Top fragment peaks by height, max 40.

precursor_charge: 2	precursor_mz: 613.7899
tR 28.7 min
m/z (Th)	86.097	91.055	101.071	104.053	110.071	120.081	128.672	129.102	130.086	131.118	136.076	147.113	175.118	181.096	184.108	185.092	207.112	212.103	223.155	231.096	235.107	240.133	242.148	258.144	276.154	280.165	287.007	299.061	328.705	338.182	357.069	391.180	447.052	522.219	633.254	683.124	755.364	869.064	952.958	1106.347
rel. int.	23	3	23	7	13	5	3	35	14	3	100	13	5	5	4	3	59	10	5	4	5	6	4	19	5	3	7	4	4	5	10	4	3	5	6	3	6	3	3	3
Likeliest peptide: AYQTLQMDEK [99%]
Chemical formula: C52H83N13O19S
Precursor error: +0.3 ppm
Intensity explained: 73%
Bond coverage: 5 of 9
Protein: Nuclease SbcCD subunit C (BG04_2934, A0A0B6ALL3)
Protein positions: 818-827
Taxon: Priestia megaterium
Order not shown by the fragments: A1-Y2, Q3-Q6
Marked peaks: 136.08 -> immonium Y; 207.11 -> a2; 129.10 -> y1-H2O; 101.07 -> immonium Q; 86.10 -> immonium L/I; 258.14 -> y2-H2O; 130.09 -> y1-NH3; 147.11 -> y1; 104.05 -> immonium M; 633.25 -> y5-NH3; 235.11 -> b2; 276.15 -> y2; 522.22 -> y4; 242.15 -> internal LQ; 391.18 -> y3

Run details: The sample under study is from Priestia megaterium NBRC 15308 = ATCC 14581. Sample details: strain: NBRC 15308 (ATCC 14581). Digested with trypsin. The instrument was Q Exactive.